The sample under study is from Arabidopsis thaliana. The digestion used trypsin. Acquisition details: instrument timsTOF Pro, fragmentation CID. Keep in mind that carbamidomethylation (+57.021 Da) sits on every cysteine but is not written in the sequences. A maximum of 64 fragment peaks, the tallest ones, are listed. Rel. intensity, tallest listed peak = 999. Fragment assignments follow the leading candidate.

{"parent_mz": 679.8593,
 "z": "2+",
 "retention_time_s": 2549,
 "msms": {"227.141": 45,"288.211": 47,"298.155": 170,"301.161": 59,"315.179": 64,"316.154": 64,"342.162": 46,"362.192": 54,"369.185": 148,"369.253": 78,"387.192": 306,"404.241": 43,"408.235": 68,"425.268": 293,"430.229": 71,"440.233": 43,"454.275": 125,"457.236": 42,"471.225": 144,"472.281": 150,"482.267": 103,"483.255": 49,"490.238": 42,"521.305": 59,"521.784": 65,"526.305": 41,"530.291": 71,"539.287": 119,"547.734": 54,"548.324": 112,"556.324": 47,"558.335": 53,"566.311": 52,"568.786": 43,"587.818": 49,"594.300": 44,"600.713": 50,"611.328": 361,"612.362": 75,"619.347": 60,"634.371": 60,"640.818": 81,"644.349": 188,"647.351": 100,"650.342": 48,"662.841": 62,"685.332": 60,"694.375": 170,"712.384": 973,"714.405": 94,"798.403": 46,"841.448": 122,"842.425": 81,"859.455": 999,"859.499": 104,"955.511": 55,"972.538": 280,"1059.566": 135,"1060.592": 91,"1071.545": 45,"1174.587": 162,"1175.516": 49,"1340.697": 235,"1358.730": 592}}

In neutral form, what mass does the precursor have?
Neutral mass: 1357.704 Da; formula: (m/z − 1.00728) × 2.

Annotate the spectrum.
y2 +IR 288.21, y3 +H 425.27, y5 +AD 611.33, y6 +T 712.38, y7 +F 859.46, y7 2+ 430.23, y8 +L 972.54, y9 +S 1059.57, y9 2+ 530.29, y10 +D 1174.59, y11 2+ +L 644.35, b4 387.19, b6 +LF 647.35, y3-NH3 408.24, y5-NH3 594.30, y6-H2O 694.38, y7-H2O 841.45, y7-NH3 842.43, y8-NH3 955.51, y9-NH3 2+ 521.78, b4-H2O 369.19, b5-H2O 482.27, precursor 1358.73, LDS internal 316.15

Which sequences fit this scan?
ALDSLFTADHIR (confident, 99%)

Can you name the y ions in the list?
y2, y3, y5, y6, y7, y8, y9, y10 and y11.

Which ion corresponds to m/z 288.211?
The ion at m/z 288.211 is y2, corresponding to the last 2 residues (IR), charge 1+.

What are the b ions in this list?
b4 and b6.

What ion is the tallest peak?
m/z 859.455, ion y7, the last 7 residues (FTADHIR), charge 1+.